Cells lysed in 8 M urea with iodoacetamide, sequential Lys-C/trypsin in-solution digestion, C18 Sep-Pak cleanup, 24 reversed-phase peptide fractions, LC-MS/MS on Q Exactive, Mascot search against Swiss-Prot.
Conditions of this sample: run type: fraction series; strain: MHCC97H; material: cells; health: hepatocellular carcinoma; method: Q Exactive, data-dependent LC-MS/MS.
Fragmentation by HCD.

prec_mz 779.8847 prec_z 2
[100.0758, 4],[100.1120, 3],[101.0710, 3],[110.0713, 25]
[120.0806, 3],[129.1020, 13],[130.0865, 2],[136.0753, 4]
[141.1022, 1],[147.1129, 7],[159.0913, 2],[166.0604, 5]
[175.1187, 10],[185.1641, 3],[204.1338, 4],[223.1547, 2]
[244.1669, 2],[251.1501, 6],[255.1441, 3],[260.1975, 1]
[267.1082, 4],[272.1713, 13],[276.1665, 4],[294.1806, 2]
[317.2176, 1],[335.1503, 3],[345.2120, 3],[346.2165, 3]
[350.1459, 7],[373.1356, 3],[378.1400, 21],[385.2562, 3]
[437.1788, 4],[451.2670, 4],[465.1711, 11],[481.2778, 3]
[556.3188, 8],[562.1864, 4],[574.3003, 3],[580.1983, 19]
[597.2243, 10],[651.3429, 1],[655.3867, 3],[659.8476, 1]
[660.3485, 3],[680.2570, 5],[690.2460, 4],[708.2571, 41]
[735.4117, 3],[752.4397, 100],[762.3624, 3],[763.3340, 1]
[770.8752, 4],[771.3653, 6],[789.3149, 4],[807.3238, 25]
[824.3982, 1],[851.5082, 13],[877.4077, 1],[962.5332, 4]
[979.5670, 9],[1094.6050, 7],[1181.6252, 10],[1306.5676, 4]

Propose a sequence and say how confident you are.
[Gln->pyro-Glu]-QEHSDQVPVGNIPR (99%)

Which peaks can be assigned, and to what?
- y1 +R, 175.12
- y2 +P, 272.17
- y3 +I, 385.26
- y5 +GN, 556.32
- y6 +V, 655.39
- y7 +P, 752.44
- y8 +V, 851.51
- y9 +Q, 979.57
- y11 +SD, 1181.63
- y12++ +H, 659.85
- b3 +[Gln->pyro-Glu]-QEH, 378.14
- b4 +S, 465.17
- b5 +D, 580.20
- b6 +Q, 708.26
- b7 +V, 807.32
- y2-NH3, 255.14
- y7-NH3, 735.41
- y9-NH3, 962.53
- b5-H2O, 562.19
- b6-H2O, 690.25
- b7-H2O, 789.31
- a3, 350.15
- a4, 437.18
- p-H2O++, 770.88
- p-NH3++, 771.37
- EH internal, 267.11
- PVGNI internal, 481.28
- imm(Q), 101.07
- imm(H), 110.07

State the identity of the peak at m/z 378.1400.
m/z: 378.1400 | Ion: b3 | Description: the first 3 residues (QEH), charge 1+

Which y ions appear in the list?
y1, y2, y3, y5, y6, y7, y8, y9, y11 and y12.